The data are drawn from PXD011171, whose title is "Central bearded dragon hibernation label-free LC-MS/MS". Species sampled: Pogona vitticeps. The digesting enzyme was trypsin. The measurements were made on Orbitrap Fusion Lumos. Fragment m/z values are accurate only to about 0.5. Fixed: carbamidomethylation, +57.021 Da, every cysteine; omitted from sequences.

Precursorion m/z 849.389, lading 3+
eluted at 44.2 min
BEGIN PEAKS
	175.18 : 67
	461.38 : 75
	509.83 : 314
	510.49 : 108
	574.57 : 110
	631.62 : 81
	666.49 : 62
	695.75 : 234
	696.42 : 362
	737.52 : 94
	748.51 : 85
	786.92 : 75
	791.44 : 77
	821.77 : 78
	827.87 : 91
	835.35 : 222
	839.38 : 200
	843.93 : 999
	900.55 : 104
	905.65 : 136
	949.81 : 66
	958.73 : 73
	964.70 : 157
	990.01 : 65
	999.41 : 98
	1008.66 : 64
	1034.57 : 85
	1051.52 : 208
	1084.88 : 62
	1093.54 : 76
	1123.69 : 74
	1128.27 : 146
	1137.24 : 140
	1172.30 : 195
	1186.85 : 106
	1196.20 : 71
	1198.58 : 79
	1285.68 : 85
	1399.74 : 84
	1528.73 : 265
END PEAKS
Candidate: GMSADRERDENSFSLNSTTSSVR
Match confidence: almost certain
Theoretical neutral mass: 2545.1463 Da | Matched intensity: 52% | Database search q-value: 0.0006 | Protein match: Microtubule-associated protein (MAP2, A0A6J0SJ26) | Protein positions: 1675-1697 | Organism: Pogona vitticeps
Ion assignments: {"509.83": "b9++", "1528.73": "y14", "695.75": "y18+++", "1051.52": "y10", "839.38": "b15-H2O++", "964.70": "y9", "1128.27": "b21-H2O++", "1137.24": "b21++", "905.65": "b16++", "574.57": "b10++", "1186.85": "b22++", "900.55": "y16++", "999.41": "b18++", "737.52": "y7", "748.51": "b13++", "1285.68": "y12", "1399.74": "y13", "631.62": "b11++", "1198.58": "y11", "791.44": "b22+++", "1093.54": "b20++", "786.92": "y21+++", "175.18": "y1"}